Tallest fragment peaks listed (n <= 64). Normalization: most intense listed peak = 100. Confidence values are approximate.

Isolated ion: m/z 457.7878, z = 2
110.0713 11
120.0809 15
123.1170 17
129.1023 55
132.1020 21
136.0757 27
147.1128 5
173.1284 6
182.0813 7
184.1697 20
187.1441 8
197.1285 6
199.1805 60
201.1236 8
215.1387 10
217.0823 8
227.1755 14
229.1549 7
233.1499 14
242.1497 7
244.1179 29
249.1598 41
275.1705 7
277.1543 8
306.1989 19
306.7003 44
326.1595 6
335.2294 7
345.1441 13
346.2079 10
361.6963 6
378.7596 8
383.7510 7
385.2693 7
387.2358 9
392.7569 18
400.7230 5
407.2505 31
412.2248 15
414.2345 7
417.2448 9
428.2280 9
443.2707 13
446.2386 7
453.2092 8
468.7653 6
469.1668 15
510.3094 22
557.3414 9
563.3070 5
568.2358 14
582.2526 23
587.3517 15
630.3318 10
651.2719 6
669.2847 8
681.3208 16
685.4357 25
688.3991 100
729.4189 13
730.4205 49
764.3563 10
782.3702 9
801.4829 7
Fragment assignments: y1 +K (147.1128), y3 +GA (275.1705), y4 +A (346.2079), y5 +A (417.2448), y7 +GL (587.3517), y8 +T (688.3991), y9 +I (801.4829), b2 +LI (227.1755), y1-H2O (129.1023), y2-NH3 (201.1236), a2 (199.1805), internal-GLA (242.1497)
Top hit: LITGLAAGAK, probability 99%
Mods: none
Elemental formula: C41H75N11O12
Theoretical neutral mass: 913.5597 Da
Error: +1.5 ppm
Share of listed intensity explained: 29%
Taxon: Homo sapiens
Neutral mass: 913.561 Da
Order not shown by the fragments: G4-L5, G8-A9

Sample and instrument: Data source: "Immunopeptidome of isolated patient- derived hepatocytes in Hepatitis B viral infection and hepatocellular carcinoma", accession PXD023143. Sample source (organism): Homo sapiens. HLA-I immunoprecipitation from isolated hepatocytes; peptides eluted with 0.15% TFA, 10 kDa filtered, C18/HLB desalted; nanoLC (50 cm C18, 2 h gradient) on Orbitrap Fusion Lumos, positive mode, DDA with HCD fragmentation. Experimental condition: extract: HLA-I bound peptides (immunoprecipitation). The analysis was done without digesting the sample with a protease. Mass spectrometer: Orbitrap Fusion Lumos. Fragmentation method: HCD.